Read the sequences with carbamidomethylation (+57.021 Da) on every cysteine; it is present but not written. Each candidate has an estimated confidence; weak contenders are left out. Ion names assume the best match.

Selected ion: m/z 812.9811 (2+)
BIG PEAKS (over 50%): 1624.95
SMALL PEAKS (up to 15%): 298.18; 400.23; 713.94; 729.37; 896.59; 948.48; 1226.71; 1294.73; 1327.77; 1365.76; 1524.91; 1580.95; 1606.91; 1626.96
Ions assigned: b3 (298.18), y13^2 (713.94), b7 (729.37), y8 (896.59), y11 (1226.71), b12 (1294.73), y12 (1327.77), b13 (1365.76), parent (1624.95)
Sequence: TPVTSDKPIILEAIK, probability 90%
PTMs: none
Theoretical neutral mass: 1623.9447 Da
Explained intensity: 85%
Backbone bonds with an ion: 6 of 14
Precursor neutral mass: 1623.948 Da

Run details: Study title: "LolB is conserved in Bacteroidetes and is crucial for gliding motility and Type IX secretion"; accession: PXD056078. Sample source (organism): Flavobacterium johnsoniae. Digestion of the proteins employed trypsin. Instrument = timsTOF Pro.